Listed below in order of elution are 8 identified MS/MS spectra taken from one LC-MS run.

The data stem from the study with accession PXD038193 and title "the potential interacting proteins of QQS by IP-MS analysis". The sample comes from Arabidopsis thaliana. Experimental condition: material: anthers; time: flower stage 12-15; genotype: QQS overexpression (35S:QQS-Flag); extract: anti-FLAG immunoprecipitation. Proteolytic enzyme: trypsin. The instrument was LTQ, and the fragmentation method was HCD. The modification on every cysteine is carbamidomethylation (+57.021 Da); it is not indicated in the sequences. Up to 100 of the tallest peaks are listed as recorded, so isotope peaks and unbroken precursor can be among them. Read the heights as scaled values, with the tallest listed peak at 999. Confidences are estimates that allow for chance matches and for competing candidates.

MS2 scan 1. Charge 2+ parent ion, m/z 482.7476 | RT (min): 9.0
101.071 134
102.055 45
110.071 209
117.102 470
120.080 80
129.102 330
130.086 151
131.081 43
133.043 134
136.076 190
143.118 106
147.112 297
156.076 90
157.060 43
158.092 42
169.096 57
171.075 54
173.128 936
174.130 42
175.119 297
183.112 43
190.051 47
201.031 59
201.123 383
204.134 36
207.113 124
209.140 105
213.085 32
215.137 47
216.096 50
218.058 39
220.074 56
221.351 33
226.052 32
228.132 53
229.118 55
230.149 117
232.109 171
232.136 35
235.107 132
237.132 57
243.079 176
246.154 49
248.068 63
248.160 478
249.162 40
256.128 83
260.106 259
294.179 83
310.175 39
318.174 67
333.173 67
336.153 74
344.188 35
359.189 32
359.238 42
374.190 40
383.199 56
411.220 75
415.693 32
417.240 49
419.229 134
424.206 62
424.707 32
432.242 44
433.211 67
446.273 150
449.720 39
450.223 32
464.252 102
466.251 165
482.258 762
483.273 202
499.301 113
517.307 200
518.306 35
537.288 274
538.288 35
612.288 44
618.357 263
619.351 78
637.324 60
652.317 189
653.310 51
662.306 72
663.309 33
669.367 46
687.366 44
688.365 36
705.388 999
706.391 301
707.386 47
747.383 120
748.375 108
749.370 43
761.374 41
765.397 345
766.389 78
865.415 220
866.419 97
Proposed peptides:
* VCSTASIAR (99%)
PTMs: only the fixed ones
Elemental formula: C38H69N13O14S
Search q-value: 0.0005
Order not fixed by the main ion series: none
Ion assignments:
133.04 → imm(C(cam))
158.09 → y1-NH3
175.12 → y1
232.11 → a2
246.15 → y2
260.11 → b2
344.19 → y7-H2O++
359.24 → y3
424.21 → y8-H2O++
424.71 → y8-H2O++ M+1
433.21 → y8++
446.27 → y4
499.30 → y5-H2O
517.31 → y5
518.31 → y5 M+1
618.36 → y6
705.39 → y7
706.39 → y7 M+1
865.42 → y8
866.42 → y8 M+1

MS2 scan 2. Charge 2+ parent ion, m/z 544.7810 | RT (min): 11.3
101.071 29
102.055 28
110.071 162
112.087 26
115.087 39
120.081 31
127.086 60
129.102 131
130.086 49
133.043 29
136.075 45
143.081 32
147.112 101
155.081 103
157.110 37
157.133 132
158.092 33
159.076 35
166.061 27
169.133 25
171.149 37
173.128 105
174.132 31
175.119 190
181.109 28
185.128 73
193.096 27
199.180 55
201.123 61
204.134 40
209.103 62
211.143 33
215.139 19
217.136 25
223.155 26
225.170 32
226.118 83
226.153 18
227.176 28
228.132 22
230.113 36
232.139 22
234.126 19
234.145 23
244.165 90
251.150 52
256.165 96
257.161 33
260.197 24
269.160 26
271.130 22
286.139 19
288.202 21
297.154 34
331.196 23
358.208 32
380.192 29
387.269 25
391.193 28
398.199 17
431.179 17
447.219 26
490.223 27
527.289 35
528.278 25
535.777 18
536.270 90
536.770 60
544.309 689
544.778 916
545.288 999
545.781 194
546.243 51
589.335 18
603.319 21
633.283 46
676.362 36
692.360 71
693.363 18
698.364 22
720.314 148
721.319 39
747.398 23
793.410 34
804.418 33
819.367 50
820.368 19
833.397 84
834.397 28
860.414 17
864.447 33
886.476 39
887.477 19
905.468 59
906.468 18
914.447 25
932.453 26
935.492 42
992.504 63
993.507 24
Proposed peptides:
* RLPAMESER (90%)
PTMs: none
Elemental formula: C44H77N15O15S
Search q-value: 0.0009
Order not fixed by the main ion series: P3-E6, S7-E8
Ion assignments:
102.06 → imm(E)
112.09 → imm(R-NH3)
157.11 → y1-H2O
158.09 → y1-NH3
175.12 → y1
391.19 → y3
535.78 → p-H2O++
536.27 → p-NH3++
536.77 → p-NH3++ M+1
544.78 → p++
698.36 → b6
819.37 → y7
820.37 → y7 M+1
914.45 → b8
932.45 → y8

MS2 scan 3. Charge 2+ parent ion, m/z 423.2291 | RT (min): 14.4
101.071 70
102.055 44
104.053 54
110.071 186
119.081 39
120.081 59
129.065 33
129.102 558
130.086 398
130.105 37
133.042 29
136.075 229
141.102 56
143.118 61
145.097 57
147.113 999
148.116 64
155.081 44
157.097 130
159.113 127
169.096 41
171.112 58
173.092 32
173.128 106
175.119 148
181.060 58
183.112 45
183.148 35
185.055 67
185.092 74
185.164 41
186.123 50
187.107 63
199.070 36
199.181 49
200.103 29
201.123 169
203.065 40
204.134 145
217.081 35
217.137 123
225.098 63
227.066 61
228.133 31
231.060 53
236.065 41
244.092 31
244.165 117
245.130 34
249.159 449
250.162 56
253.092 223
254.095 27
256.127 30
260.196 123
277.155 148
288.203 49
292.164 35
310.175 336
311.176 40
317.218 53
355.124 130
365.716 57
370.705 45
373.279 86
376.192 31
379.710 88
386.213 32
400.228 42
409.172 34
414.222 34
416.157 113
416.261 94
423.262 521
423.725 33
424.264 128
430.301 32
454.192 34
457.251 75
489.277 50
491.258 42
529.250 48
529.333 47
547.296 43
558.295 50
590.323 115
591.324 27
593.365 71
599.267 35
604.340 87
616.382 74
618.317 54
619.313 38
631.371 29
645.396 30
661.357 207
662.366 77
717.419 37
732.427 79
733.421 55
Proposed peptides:
* DHYLLGK (99%)
PTMs: none
Elemental formula: C39H60N10O11
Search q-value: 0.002
Order not fixed by the main ion series: none
Ion assignments:
110.07 → imm(H)
129.10 → y1-H2O
130.09 → y1-NH3
130.11 → y1-H2O M+1
136.08 → imm(Y)
147.11 → y1
148.12 → y1 M+1
186.12 → y2-H2O
187.11 → y2-NH3
204.13 → y2
225.10 → a2
253.09 → b2
254.10 → b2 M+1
317.22 → y3
365.72 → y6++
414.22 → p-H2O++
416.16 → b3
430.30 → y4
593.37 → y5

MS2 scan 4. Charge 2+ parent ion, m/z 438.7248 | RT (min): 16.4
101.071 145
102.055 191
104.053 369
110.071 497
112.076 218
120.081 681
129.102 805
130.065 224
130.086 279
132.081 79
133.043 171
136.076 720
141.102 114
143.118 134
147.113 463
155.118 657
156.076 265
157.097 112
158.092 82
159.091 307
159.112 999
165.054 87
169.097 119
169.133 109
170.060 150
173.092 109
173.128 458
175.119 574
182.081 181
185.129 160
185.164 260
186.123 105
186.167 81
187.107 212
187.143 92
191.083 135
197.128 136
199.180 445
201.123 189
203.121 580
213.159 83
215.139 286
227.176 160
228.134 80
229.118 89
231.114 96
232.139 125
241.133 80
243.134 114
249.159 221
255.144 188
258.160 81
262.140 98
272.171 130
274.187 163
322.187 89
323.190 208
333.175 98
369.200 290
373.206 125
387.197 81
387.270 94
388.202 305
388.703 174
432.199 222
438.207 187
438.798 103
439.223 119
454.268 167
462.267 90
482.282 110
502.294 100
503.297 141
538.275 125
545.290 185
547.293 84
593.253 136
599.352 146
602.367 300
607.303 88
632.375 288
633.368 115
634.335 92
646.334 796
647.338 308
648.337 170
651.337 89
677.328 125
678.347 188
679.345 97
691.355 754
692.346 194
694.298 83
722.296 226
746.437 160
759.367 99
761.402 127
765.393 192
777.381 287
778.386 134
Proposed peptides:
* VMTICPR (99%)
PTMs: only the fixed ones
Elemental formula: C36H65N11O10S2
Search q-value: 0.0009
Order not fixed by the main ion series: none
Ion assignments:
104.05 → imm(M)
133.04 → imm(C(cam))
158.09 → y1-NH3
175.12 → y1
203.12 → a2
231.11 → b2
255.14 → y2-NH3
272.17 → y2
432.20 → y3
545.29 → y4
646.33 → y5
647.34 → y5 M+1
648.34 → y5 M+2
759.37 → y6-H2O
777.38 → y6
778.39 → y6 M+1
Likely also present: FRECELIHGR, charge 3, m/z 439.55; its peaks: y2 232.14, y3 369.20, y4 482.28, b4 593.25, b5 722.30

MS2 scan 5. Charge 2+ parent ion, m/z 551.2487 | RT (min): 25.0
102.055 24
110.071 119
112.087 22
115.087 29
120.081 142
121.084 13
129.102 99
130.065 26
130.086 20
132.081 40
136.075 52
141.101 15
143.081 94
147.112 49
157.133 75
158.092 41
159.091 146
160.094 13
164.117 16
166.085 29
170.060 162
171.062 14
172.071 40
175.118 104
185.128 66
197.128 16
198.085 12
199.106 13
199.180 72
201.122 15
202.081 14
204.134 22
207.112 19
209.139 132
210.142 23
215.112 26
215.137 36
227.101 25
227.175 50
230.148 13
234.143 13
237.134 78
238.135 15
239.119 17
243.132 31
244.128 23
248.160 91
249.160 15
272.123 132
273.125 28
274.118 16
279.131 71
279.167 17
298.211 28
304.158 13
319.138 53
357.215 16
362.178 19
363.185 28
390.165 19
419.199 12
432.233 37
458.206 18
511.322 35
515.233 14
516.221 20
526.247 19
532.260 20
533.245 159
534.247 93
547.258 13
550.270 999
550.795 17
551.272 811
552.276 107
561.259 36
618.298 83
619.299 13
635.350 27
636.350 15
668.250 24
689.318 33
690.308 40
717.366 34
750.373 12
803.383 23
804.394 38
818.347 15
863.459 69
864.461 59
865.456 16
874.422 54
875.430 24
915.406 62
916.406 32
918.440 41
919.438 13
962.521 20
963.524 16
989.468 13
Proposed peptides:
* WPEYYDTK (90%)
PTMs: none
Elemental formula: C53H68N10O16
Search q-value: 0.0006
Order not fixed by the main ion series: none
Ion assignments:
102.06 → imm(E)
129.10 → y1-H2O
130.09 → y1-NH3
136.08 → imm(Y)
147.11 → y1
159.09 → imm(W)
160.09 → imm(W) M+1
230.15 → y2-H2O
248.16 → y2
249.16 → y2 M+1
363.19 → y3
458.21 → y7++
526.25 → y4
689.32 → y5
818.35 → y6
915.41 → y7
916.41 → y7 M+1
Likely also present: LANSVADAWR, charge 2, m/z 551.78; its peaks: y1 175.12, b2 185.13, y3 432.23, y4 547.26, y5 618.30, y6 717.37, y7 804.39, y8 918.44

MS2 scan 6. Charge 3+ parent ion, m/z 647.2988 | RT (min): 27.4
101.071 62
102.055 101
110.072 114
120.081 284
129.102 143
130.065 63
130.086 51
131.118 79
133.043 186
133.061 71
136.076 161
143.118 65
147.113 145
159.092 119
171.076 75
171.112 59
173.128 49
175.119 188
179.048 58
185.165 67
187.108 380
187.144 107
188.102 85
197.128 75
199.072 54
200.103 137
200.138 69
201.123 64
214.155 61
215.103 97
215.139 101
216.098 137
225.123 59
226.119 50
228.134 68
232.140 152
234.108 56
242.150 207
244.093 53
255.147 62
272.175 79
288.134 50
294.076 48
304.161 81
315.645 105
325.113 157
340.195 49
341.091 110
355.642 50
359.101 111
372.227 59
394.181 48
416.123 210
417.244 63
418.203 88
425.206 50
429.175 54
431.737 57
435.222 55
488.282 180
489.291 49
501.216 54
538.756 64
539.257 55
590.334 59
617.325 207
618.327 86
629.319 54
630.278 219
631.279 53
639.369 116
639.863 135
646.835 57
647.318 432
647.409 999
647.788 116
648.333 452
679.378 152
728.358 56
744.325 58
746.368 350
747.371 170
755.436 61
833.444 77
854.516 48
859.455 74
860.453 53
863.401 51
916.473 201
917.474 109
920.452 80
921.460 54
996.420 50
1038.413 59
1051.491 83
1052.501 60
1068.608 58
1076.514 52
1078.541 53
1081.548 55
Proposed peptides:
* DVANAHIQAFENPDADGR (99%)
PTMs: none
Elemental formula: C81H122N26O30
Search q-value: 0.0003
Order not fixed by the main ion series: D1-V2, A3-Q8, F10-E11, P13-D14, A15-D16
Ion assignments:
101.07 → imm(Q)
102.06 → imm(E)
110.07 → imm(H)
120.08 → imm(F)
175.12 → y1
187.11 → a2
215.10 → b2
232.14 → y2
244.09 → int. ADG
315.65 → y6++
394.18 → int. ANAH
418.20 → y4
425.21 → b8++
630.28 → y6
631.28 → y6 M+1
744.33 → y7
863.40 → y16++
920.45 → b9
921.46 → b9 M+1
Likely also present: ESCGLEEALER, charge 2, m/z 646.79; its peaks: y2 304.16, y3 417.24, y4 488.28, y5 617.33, y6 746.37, y7 859.46, y8 916.47

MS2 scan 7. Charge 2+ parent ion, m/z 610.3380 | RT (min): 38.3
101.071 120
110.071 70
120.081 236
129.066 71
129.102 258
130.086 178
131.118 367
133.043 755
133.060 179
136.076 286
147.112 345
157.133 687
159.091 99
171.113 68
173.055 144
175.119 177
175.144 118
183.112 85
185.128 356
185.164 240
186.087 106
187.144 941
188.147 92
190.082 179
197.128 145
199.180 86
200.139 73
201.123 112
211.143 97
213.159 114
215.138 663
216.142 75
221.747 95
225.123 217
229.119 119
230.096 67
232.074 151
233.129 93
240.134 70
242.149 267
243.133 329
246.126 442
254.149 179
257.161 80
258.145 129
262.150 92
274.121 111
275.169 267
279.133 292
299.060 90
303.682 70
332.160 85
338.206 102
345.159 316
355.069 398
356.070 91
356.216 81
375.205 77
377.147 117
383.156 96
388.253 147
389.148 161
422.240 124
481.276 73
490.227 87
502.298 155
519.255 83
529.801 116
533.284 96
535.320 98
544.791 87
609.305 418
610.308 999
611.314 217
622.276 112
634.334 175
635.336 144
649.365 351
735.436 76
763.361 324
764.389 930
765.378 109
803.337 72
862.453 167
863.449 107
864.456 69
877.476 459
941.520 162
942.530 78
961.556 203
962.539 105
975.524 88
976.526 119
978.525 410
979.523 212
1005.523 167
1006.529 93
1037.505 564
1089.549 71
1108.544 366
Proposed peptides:
* LQGDASILFGAK (90%)
PTMs: none
Elemental formula: C55H90N14O17
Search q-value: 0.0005
Order not fixed by the main ion series: L1-Q2, G3-A5, S6-I7, G10-A11
Ion assignments:
101.07 → imm(Q)
120.08 → imm(F)
129.10 → y1-H2O
130.09 → y1-NH3
147.11 → y1
200.14 → y2-H2O
201.12 → y2-NH3
225.12 → b2-NH3
242.15 → b2
257.16 → y3-H2O
258.15 → y3-NH3
275.17 → y3
422.24 → y4
535.32 → y5
544.79 → y11-H2O++
735.44 → y7
978.53 → y10
979.52 → y10 M+1
1089.55 → y11-NH3
Likely also present: IACLDFNLQK, charge 2, m/z 611.32; its peaks: b2 185.13, b3 345.16, y3 388.25, y4 502.30, y5 649.37, y6 764.39, y7 877.48, y8 1037.51, y9 1108.54

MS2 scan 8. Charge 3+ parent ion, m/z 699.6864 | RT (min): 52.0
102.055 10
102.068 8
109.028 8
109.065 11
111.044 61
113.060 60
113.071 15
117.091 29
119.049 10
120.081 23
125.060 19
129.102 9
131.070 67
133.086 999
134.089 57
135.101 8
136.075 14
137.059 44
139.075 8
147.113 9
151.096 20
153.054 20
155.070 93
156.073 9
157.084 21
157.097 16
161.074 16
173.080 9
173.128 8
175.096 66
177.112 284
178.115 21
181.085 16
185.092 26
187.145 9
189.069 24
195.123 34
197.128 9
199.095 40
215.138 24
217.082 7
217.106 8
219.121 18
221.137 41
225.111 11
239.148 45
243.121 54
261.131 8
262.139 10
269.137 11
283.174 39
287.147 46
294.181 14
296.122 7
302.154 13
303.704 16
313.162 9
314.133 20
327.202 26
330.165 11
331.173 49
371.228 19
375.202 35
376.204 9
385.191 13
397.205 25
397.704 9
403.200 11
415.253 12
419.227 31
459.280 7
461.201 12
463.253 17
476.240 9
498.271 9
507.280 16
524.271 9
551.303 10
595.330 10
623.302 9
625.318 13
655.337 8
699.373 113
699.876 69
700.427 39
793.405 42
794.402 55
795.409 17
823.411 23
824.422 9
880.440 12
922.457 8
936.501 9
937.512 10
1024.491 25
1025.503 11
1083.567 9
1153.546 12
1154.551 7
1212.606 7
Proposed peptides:
* GMITLVTDLEGSSPATTEFK (90%)
PTMs: none
Elemental formula: C91H149N21O33S
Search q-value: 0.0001
Order not fixed by the main ion series: G1-M2, L5-L9, G11-S12, P14-A15, T17-E18
Ion assignments:
102.06 → imm(E)
120.08 → imm(F)
129.10 → y1-H2O
147.11 → y1
161.07 → a2
189.07 → b2
294.18 → y2
302.15 → b3
313.16 → y5++
385.19 → b4-H2O
397.21 → y7++
397.70 → y7++ M+1
403.20 → b4
498.27 → b5-H2O
524.27 → y4
625.32 → y5
793.41 → y7
880.44 → y8
1024.49 → y10
1025.50 → y10 M+1
1153.55 → y11
1154.55 → y11 M+1